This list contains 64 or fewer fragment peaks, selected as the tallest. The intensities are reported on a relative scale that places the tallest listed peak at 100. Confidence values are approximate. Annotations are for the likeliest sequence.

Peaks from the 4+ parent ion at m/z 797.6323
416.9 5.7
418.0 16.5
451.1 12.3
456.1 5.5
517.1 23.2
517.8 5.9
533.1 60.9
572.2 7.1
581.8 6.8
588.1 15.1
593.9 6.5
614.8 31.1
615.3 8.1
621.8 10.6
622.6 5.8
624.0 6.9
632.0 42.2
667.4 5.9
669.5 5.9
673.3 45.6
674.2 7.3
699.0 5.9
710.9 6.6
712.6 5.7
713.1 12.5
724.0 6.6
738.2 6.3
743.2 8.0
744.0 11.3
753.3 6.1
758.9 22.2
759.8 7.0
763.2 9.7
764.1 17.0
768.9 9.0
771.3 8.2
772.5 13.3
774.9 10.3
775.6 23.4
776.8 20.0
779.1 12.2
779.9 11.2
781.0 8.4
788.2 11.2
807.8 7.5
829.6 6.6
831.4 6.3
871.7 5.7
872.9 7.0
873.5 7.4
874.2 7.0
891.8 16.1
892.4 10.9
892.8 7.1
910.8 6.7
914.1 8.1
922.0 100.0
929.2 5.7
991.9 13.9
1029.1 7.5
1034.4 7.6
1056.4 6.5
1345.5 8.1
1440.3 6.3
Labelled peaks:
451.1	y(1)
614.8	y(13)+++
673.3	b(10)++
763.2	y(10)++
764.1	b(5)
771.3	y(4)-NH3
788.2	y(4)
873.5	y(12)++
922.0	y(13)++
991.9	y(15)-H2O++
1056.4	y(16)-H2O++
1345.5	b(10)
Plausible peptides:
1) (tmtpro)-DTATAFFEGTPGYEEQM(ox)FGEHAK(tmtpro) (prob. 0.90)
Matched intensity: 32%
Backbone bonds with an ion: 6 of 22
Order not fixed by the main ion series: D1-A5, F6-T10, G12-Y13, E14-G19, E20-A22

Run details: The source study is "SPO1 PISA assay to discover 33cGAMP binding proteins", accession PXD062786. The sample derives from Bacillus phage SPO1. Sample details: material: phage-infected cell lysate; extract: soluble protein after heat treatment (PISA); multiplexed conditions: buffer control, 3′3′-cGAMP 200 µM, 3′3′-cGG 200 µM; heat gradient 48–58 °C. Protease for the digest: trypsin. Setup: Orbitrap Eclipse, CID. Fragments were measured at unit resolution, so match them within 0.5 m/z.